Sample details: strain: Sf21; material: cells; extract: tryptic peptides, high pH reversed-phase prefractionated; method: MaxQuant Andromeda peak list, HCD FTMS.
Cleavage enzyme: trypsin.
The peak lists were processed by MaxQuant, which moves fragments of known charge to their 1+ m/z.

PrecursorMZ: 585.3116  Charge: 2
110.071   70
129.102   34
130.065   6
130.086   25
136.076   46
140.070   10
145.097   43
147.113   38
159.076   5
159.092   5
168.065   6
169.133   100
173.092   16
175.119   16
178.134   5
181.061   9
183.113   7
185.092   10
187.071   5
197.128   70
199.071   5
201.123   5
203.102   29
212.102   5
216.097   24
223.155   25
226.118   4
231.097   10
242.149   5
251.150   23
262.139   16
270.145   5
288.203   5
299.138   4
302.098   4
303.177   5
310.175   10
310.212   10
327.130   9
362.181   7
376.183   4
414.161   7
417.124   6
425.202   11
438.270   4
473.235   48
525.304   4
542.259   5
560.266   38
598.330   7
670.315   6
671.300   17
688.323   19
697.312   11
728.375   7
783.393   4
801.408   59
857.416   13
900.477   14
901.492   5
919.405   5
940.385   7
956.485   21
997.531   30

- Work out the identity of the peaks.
  801.408: y7; 473.235: y4; 145.097: a2; 560.266: y5; 147.113: y1; 129.102: y1-H2O; 997.531: y9; 130.086: y1-NH3; 688.323: y6; 671.300: y6-NH3; 173.092: b2; 262.139: y2; 900.477: y8; 310.212: internal PVI; 327.130: internal PND; 414.161: internal SPND; 670.315: y6-H2O; 542.259: y5-H2O; 270.145: b3; 242.149: a3; 376.183: y3; 783.393: y7-H2O; 525.304: internal PVIQS; 438.270: internal PVIQ

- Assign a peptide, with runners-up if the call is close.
  TAPVIQSPNDK [99%]

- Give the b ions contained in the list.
  b2 and b3.

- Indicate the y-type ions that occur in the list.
  y1, y2, y3, y4, y5, y6, y7, y8 and y9.

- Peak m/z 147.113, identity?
  mz=147.113; ion=y1; description=the last residue (K), charge 1+